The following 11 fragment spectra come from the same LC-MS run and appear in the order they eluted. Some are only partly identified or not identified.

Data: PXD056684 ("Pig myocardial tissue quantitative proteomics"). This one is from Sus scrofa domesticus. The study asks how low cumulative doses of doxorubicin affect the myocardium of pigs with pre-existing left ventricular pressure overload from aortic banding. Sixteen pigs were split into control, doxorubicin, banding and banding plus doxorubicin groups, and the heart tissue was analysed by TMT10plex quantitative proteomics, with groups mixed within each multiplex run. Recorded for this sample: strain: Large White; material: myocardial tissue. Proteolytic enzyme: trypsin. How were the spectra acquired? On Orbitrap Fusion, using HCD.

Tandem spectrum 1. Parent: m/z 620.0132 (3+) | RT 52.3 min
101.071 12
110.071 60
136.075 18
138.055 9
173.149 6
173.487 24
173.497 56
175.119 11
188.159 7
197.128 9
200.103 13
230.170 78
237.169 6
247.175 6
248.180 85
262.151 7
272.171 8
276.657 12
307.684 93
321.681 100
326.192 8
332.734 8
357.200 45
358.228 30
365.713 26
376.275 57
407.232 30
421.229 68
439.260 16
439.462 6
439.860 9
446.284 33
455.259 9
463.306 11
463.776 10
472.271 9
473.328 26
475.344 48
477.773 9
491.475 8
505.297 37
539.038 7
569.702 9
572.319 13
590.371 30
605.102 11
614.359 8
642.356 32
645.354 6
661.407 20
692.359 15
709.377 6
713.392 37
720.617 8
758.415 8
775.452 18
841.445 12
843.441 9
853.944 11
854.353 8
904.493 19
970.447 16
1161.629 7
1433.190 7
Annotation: Imm-Q (101.07), Imm-H (110.07), internal AQ (200.10), intact tag (230.17), b3++ (321.68), b4++ (357.20), b1 (358.23), y1 (376.28), b5++ (421.23), y2 (475.34), b6++ (477.77), b2 (505.30), y3 (590.37), a3 (614.36), b3 (642.36), y4 (661.41), b4 (713.39), y5 (775.45), b5 (841.45), y6 (904.49)
Hits:
1. [+229.1629]-QFHAQIENADVK[+229.1629] [99%]
Modified residues: a TMT 6/10/11-plex tag on the N-terminus and a TMT 6/10/11-plex tag on K12
Measured neutral mass: 1857.018 Da

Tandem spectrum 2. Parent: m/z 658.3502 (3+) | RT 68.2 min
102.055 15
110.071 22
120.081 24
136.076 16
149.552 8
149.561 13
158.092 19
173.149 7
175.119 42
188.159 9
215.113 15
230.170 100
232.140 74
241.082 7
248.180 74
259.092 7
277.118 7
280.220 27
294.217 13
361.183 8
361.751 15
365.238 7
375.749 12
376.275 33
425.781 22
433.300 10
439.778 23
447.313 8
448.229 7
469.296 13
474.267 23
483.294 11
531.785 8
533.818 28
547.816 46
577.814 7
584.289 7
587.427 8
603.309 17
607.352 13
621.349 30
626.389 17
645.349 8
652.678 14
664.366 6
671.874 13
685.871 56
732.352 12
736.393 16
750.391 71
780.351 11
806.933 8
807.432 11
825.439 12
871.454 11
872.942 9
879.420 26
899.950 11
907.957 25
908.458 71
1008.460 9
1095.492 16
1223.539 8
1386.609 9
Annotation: Imm-E (102.06), Imm-F (120.08), Imm-Y (136.08), y1-NH3 (158.09), y1 (175.12), y2-NH3 (215.11), intact tag (230.17), y2 (232.14), internal EE-H2O (241.08), internal EE (259.09), internal EF (277.12), b1++ (294.22), y3 (361.18), b2++ (375.75), b3++ (439.78), y4 (474.27), b4++ (483.29), b5++ (547.82), b1 (587.43), y5 (603.31), b6++ (621.35), p-NH3+++ (652.68), b7++ (685.87), y6 (732.35), b8++ (750.39), b9++ (806.93), b9++ isotope (807.43), b10++ (871.45), y7 (879.42), y8 (1008.46), y9 (1095.49), y11 (1386.61)
Hits:
1. [+229.1629]-K[+229.1629]YQSEFEEIEGR [99%]
Modified residues: a TMT 6/10/11-plex tag on the N-terminus and a TMT 6/10/11-plex tag on K1
Measured neutral mass: 1972.029 Da

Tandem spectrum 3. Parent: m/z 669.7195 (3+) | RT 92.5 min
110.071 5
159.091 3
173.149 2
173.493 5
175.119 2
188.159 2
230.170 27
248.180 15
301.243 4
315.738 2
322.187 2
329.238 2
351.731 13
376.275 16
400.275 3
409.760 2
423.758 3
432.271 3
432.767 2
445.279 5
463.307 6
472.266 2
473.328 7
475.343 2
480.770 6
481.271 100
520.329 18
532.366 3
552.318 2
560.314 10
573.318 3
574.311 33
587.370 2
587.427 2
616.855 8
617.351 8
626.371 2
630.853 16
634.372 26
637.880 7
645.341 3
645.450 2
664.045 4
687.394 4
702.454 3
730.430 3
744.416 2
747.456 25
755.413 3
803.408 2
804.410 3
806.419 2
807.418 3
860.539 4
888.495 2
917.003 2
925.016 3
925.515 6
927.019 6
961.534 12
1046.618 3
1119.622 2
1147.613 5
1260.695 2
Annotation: Imm-W (159.09), intact tag (230.17), b2++ (351.73), y1 (376.28), b4++ (423.76), y2 (463.31), b5-H2O++ (472.27), b5++ (481.27), y3 (520.33), b6++ (574.31), b1 (587.43), y4-NH3 (617.35), b7++ (630.85), y4 (634.37), p-NH3+++ (664.05), b8++ (687.39), b2 (702.45), y5-NH3 (730.43), b9++ (744.42), y5 (747.46), y6 (860.54), b5 (961.53), y7 (1046.62), a6 (1119.62), b6 (1147.61), b7 (1260.70)
Hits:
1. [+229.1629]-K[+229.1629]DGSDWILNGSK[+229.1629] [99%]
Modified residues: a TMT 6/10/11-plex tag on the N-terminus, a TMT 6/10/11-plex tag on K1 and a TMT 6/10/11-plex tag on K12
Measured neutral mass: 2006.137 Da

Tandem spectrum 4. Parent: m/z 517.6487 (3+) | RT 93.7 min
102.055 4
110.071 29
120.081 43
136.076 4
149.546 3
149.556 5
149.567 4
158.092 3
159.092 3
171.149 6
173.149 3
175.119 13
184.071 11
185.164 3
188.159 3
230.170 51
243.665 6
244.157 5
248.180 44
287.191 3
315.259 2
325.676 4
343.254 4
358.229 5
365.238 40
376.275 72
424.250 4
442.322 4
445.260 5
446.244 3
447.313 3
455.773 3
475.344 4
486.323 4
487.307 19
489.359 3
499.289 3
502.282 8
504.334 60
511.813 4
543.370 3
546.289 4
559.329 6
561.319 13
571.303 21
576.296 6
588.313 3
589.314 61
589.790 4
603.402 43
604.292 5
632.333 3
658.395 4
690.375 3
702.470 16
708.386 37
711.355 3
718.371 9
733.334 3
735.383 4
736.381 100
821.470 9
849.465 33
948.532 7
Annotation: Imm-F (120.08), intact tag (230.17), y2-NH3++ (244.16), b1 (287.19), b2 (358.23), y1 (376.28), b3 (445.26), y2-H2O (486.32), y2-NH3 (487.31), b4 (502.28), y2 (504.33), a5 (561.32), b5-H2O (571.30), b5 (589.31), y3 (603.40), y4 (702.47), a6 (708.39), b6-H2O (718.37), b6 (736.38), a7 (821.47), b7 (849.47), b8 (948.53)
Hits:
1. [+229.1629]-GASGSFIVVQK[+229.1629] [99%]
Modified residues: a TMT 6/10/11-plex tag on the N-terminus and a TMT 6/10/11-plex tag on K11
Measured neutral mass: 1549.924 Da

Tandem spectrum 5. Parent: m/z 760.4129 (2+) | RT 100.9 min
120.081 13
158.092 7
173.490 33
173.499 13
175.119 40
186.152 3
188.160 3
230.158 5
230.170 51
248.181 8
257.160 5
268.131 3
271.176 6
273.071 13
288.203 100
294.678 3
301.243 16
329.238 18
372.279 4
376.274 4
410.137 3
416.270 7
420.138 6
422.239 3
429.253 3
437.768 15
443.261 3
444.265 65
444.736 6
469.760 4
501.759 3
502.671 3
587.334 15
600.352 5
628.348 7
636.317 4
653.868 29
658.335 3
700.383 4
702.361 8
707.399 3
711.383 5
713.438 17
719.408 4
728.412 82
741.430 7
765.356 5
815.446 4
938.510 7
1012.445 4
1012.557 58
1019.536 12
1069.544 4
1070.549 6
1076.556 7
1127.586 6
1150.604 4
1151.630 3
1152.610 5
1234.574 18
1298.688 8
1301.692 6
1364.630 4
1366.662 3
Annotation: y1-NH3 (158.09), y1 (175.12), intact tag (230.17), y2-NH3 (257.16), a1 (301.24), b1 (329.24), a2 (416.27), b2 (444.27), a4 (600.35), b4 (628.35), a5 (713.44), p-CH4SO++ (728.41), b5 (741.43), b8-CH4SO (938.51), y10-CH4SO (1012.56), y10 (1076.56), y11-CH4SO (1127.59)
Hits:
1. [+229.1629]-VDPSIM[+15.9949]GGMIVR [85%]
2. another sequence or form [15%]
Modified residues: a TMT 6/10/11-plex tag on the N-terminus and oxidation on M6
Measured neutral mass: 1518.811 Da

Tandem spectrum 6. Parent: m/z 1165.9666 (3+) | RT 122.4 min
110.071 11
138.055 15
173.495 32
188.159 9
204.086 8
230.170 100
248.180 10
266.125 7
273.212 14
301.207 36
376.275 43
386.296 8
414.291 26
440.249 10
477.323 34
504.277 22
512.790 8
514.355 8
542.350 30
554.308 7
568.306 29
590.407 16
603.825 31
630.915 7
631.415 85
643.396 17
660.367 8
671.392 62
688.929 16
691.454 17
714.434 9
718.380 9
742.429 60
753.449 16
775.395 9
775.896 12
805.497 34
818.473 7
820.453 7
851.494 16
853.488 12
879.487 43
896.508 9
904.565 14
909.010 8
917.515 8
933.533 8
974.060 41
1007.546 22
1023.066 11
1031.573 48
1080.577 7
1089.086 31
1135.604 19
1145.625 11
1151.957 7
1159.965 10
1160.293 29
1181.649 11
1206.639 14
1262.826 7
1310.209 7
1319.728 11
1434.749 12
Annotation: Imm-H (110.07), intact tag (230.17), internal HQ (266.13), a1 (273.21), b1 (301.21), y1 (376.28), a2 (386.30), b2 (414.29), b6++ (440.25), y2 (477.32), b7++ (504.28), a3 (514.36), b3 (542.35), b8++ (568.31), y3 (590.41), b9++ (603.83), y7++ (631.42), a4 (643.40), b10++ (660.37), b4 (671.39), y8++ (688.93), y4 (691.45), a5 (714.43), b5 (742.43), y9++ (753.45), b12++ (775.40), b12++ isotope (775.90), y5 (805.50), a6 (851.49), y11++ (853.49), b6 (879.49), y6 (904.57), y12-NH3++ (909.01), y12++ (917.52), y13++ (974.06), b7 (1007.55), y14-NH3++ (1023.07), y14++ (1031.57), y15-NH3++ (1080.58), y15++ (1089.09), b8 (1135.60), y16++ (1145.63), p-H2O+++ (1159.97), p-NH3+++ (1160.29), b9 (1206.64), b10 (1319.73), b11 (1434.75)
Hits:
1. [+229.1629]-ALQEAHQQALDDLQAEEDK[+229.1629]VNTLTK[+229.1629] [99%]
Modified residues: a TMT 6/10/11-plex tag on the N-terminus, a TMT 6/10/11-plex tag on K19 and a TMT 6/10/11-plex tag on K25
Measured neutral mass: 3494.878 Da

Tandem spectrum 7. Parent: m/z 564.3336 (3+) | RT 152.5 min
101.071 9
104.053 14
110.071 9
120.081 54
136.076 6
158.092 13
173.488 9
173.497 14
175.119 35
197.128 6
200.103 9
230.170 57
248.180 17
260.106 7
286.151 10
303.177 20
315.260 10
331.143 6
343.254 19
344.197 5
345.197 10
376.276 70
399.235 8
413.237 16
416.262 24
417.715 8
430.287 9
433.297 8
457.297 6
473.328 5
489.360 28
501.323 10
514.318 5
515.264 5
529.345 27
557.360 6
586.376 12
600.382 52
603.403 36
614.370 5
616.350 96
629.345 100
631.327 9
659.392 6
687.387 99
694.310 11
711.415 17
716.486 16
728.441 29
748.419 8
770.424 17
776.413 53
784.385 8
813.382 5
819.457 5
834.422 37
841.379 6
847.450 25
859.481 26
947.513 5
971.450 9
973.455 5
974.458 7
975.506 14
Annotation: Imm-Q (101.07), Imm-F (120.08), intact tag (230.17), a1 (315.26), b1 (343.25), y1 (376.28), b2 (457.30), y2 (489.36), b3 (514.32), y3-NH3 (586.38), y3 (603.40), b4 (629.35), y4 (716.49), a5 (748.42), b5 (776.41), a6 (819.46), b6 (847.45), a7 (947.51), b7 (975.51)
Hits:
1. [+229.1629]-LNGDFAQLNLK[+229.1629] [99%]
Modified residues: a TMT 6/10/11-plex tag on the N-terminus and a TMT 6/10/11-plex tag on K11
Measured neutral mass: 1689.979 Da
Another precursor seems to contribute: [+229.1629]-ISADAM[+15.9949]MQALLGAR, charge 3, m/z 564.97; its peaks: y1 (175.12), y3 (303.18), y4 (416.26), b2 (430.29), b3 (501.32), y5 (529.35), y6 (600.38), b4 (616.35), b5 (687.39), y7 (728.44), b6 (834.42), y8 (859.48)

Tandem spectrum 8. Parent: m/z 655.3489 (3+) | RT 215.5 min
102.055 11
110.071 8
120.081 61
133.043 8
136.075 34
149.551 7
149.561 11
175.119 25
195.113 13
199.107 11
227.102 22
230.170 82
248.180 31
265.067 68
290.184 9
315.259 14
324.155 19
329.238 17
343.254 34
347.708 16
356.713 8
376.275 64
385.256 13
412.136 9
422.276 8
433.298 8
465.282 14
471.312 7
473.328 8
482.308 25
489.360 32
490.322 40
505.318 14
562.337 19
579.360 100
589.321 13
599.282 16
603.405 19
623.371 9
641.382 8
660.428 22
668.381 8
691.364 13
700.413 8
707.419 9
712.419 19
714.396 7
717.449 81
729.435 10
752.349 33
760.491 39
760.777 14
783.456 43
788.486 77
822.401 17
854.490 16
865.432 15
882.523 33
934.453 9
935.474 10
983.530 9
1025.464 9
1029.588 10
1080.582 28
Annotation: Imm-E (102.06), Imm-F (120.08), Imm-C(cam) (133.04), Imm-Y (136.08), intact tag (230.17), y1 (376.28), y2 (489.36), b4 (752.35), b5 (865.43), b6 (1025.46)
Hits:
1. [+229.1629]-MEFDIC[+57.0215]YTSVLK[+229.1629] [90%]
Modified residues: a TMT 6/10/11-plex tag on the N-terminus, carbamidomethylation on C6 and a TMT 6/10/11-plex tag on K12
Measured neutral mass: 1963.025 Da
Another precursor seems to contribute: [+229.1629]-LFIGGAPPEFQPPPLR, charge 3, m/z 655.71; its peaks: y1 (175.12), y3 (385.26), y4 (482.31), b2 (490.32), y5 (579.36), b3 (603.41), b4 (660.43), y6 (707.42), b5 (717.45), b6 (788.49), y7 (854.49), y8 (983.53), y9 (1080.58)

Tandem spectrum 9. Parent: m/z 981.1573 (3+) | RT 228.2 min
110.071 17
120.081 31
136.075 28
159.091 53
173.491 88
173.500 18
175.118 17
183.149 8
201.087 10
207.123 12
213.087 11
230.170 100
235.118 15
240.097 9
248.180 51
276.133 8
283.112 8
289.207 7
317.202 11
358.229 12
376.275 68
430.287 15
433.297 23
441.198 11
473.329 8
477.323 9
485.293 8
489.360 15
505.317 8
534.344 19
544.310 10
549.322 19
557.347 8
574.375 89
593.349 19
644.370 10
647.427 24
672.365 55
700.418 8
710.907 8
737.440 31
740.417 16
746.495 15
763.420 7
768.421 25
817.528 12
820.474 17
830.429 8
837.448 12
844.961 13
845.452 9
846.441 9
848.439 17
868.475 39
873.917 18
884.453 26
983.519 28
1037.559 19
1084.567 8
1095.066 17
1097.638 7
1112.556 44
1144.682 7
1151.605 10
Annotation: Imm-F (120.08), Imm-Y (136.08), Imm-W (159.09), intact tag (230.17), b1 (358.23), y1 (376.28), internal PDVE (441.20), y2 (477.32), b2 (544.31), y3-NH3 (557.35), y3 (574.38), a3 (644.37), b3 (672.37), y4 (737.44), y5-CH4SO (820.47), b5 (884.45), b6 (983.52), y7-NH3 (1037.56), a7 (1084.57), b7 (1112.56), y9-NH3 (1151.61)
Hits:
1. [+229.1629]-QWQPDVEWAEQFGGAVM[+15.9949]YPTK[+229.1629] [90%]
2. [+229.1629]-QWQPDVEW[+15.9949]AEQFGGAVMYPTK[+229.1629] [10%]
Localization is not certain.
Modified residues: a TMT 6/10/11-plex tag on the N-terminus, oxidation on M17 and a TMT 6/10/11-plex tag on K21
Measured neutral mass: 2940.450 Da

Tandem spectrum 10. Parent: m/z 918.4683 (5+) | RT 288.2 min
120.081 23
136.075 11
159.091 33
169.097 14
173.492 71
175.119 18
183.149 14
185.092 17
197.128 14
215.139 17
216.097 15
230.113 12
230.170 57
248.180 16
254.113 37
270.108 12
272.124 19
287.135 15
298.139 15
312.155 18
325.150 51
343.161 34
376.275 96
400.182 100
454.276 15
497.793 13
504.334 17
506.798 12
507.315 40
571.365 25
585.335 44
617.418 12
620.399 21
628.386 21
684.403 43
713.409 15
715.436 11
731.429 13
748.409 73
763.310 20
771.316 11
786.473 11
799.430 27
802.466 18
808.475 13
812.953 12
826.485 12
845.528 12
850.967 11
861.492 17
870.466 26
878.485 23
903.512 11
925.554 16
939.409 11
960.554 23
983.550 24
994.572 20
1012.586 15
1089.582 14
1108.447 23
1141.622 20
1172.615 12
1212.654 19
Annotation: Imm-W (159.09), intact tag (230.17), y1 (376.28), y2 (504.33), y3 (617.42), b4 (763.31), y5 (845.53), b7 (1108.45)
Hits:
1. [+229.1629]-EC[+57.0215]EDVMDWINDK[+229.1629]EAIVTSEELGQDLEHVEVLQK[+229.1629] [60%]
2. another sequence or form [40%]
Measured neutral mass: 4587.305 Da

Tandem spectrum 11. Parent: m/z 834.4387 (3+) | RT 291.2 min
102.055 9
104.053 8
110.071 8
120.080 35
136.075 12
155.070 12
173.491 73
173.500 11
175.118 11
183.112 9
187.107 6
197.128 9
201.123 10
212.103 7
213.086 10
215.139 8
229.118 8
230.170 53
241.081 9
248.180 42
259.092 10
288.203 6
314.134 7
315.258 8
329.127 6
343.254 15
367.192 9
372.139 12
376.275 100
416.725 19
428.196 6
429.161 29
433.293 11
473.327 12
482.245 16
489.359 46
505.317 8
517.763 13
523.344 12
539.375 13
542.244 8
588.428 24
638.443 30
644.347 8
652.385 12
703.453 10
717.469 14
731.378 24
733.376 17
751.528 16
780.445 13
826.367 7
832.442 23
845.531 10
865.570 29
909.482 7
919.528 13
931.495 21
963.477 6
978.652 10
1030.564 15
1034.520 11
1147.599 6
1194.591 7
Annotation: Imm-E (102.06), Imm-M (104.05), intact tag (230.17), b3 (372.14), y1 (376.28), b4 (429.16), y2 (489.36), b5 (542.24), y3 (588.43), y4 (717.47)
Hits:
1. [+42.0106]-AEEGITAGGVM[+15.9949]DVNTALPEVLK[+229.1629] [90%]
Modified residues: acetylation on the N-terminus, oxidation on M11 and a TMT 6/10/11-plex tag on K22
Measured neutral mass: 2500.294 Da
Another precursor seems to contribute: [+229.1629]-LPVVIGGLLDVDC[+57.0215]SEDVIK[+229.1629], charge 3, m/z 833.81; its peaks: b3 (539.38), b4 (638.44), y4 (703.45), b5 (751.53), b7 (865.57), y6 (919.53), b8 (978.65), y8 (1194.59)